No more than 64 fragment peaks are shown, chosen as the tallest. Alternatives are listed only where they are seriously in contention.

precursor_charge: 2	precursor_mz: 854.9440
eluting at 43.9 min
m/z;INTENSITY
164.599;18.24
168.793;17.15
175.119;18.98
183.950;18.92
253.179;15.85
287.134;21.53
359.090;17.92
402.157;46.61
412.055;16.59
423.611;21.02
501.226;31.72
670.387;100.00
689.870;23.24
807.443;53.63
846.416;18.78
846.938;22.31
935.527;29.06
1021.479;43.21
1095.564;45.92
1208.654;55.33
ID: DSGAAVIC[Carbamidomethyl]KHPGIVER
P(correct): 0.90
Precursor mass error: +0.5 ppm | Cleavages seen: 8 of 15 | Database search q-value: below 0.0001 | Organism: Bacillus atrophaeus | Neutral mass: 1707.873 Da | Residues the ladder does not order: D1-A4, P11-E15
Peak identities: y1 175.119; y6 670.387; y7 807.443; y8 935.527; y9 1095.564; y10 1208.654; y12(2+) 689.870; b5 402.157; b6 501.226; y2-NH3 287.134; b10-H2O 1021.479; parent-NH3(2+) 846.416

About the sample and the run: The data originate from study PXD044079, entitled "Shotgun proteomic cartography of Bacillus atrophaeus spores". The sample originates from Bacillus atrophaeus ATCC 9372. Conditions of this sample: strain: ATCC 9372; material: spores; extract: SDS-PAGE single band, trypsin digest. The protease here was trypsin. Note that the instrument was Q Exactive HF.